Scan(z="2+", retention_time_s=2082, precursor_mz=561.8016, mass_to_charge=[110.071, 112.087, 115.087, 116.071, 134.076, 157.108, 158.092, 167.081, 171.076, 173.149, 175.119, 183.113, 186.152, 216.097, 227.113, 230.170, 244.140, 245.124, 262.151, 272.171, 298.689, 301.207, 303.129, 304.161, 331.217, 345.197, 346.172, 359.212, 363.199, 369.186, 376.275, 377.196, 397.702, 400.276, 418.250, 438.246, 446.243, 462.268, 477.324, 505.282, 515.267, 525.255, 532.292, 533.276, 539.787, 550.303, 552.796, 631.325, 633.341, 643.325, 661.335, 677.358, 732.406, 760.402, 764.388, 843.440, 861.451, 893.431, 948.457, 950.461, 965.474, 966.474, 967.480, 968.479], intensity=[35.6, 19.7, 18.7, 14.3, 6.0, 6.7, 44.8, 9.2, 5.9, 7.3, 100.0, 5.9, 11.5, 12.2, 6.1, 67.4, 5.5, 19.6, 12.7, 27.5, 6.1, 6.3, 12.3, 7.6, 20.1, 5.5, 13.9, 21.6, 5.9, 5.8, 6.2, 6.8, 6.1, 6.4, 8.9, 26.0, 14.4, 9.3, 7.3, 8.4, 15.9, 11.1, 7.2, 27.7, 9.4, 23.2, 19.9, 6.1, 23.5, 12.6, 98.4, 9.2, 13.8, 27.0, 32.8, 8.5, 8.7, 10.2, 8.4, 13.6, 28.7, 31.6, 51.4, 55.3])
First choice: [TMT6plex]-ESSQVTSR
Reliability: firm
Modified residues: a TMT 6/10/11-plex tag on the N-terminus | Calculated mass: 1121.5880 Da | Mass error: +0.6 ppm | Matched intensity: 59% | Bonds covered: 7 of 7 | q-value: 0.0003 | Source protein: Vacuolar protein sorting-associated protein 45 (VPS45, Q9NRW7) | Position in protein: 558-565 | Organism: Homo sapiens | Order not fixed by the main ion series: none
Explained peaks:
mz,ion
112.087,imm R-NH3
157.108,y1-H2O
158.092,y1-NH3
175.119,y1
216.097,SQ internal
230.170,tag ion
244.140,y2-H2O
245.124,y2-NH3
262.151,y2
303.129,SSQ internal
331.217,a1
346.172,y3-NH3
359.212,b1
363.199,y3
418.250,a2
446.243,b2
462.268,y4
505.282,a3
515.267,b3-H2O
533.276,b3
552.796,parent-H2O 2+
633.341,a4
643.325,b4-H2O
661.335,b4
677.358,y6
732.406,a5
760.402,b5
764.388,y7
843.440,b6-H2O
861.451,b6

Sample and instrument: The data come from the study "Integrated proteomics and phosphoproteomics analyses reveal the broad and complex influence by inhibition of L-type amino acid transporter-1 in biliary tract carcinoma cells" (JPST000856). The material is from Homo sapiens. Experimental condition: strain: HuCCT1; material: biliary tract cancer cells; extract: whole proteome. Digestion was done with trypsin. The instrument was Q Exactive.